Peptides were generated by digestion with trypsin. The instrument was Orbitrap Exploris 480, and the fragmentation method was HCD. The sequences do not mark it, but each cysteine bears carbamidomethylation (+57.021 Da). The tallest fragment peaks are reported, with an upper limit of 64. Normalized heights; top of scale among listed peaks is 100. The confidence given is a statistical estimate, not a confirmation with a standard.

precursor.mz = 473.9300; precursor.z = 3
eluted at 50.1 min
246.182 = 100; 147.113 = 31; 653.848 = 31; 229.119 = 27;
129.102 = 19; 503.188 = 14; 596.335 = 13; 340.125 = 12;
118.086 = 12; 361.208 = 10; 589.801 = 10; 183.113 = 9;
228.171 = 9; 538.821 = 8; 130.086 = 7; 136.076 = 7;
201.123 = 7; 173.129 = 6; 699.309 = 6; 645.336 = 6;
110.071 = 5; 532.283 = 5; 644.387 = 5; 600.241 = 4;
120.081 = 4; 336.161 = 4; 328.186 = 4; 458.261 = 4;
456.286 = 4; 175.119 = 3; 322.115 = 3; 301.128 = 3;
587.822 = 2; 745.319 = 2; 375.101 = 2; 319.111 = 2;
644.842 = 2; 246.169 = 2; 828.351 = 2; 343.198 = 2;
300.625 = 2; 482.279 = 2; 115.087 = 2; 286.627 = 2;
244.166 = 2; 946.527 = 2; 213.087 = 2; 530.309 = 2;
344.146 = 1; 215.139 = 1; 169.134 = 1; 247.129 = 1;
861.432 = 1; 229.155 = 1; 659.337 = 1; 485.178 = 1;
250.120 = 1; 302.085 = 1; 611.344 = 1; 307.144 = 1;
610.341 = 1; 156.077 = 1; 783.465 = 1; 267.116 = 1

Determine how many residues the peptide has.
11 residues in total.

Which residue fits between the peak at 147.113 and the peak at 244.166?
They sit 97.053 apart, and that matches proline (P) (residue mass 97.053).

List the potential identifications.
IDDLYRPFRPK
Probability correct: 99%

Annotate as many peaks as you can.
y1+ (147.11), y10++ (653.85), b2+ (229.12), y1-H2O+ (129.10), y9++ (596.34), y8++ (538.82), y1-NH3+ (130.09), immonium Y (136.08), a2+ (201.12), y10-NH3++ (645.34), y5+ (644.39), immonium F (120.08), y9-NH3++ (587.82), y10-H2O++ (644.84), y7++ (482.28), y2+ (244.17), y7-NH3+ (946.53), y4-NH3+ (530.31), b3+ (344.15), y6-NH3+ (783.47)

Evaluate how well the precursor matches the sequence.
The m/z calculates to 473.9296, so the error is +0.8 ppm.

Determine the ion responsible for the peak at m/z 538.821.
m/z 538.821, ion y8++, the last 8 residues (LYRPFRPK), charge 2+.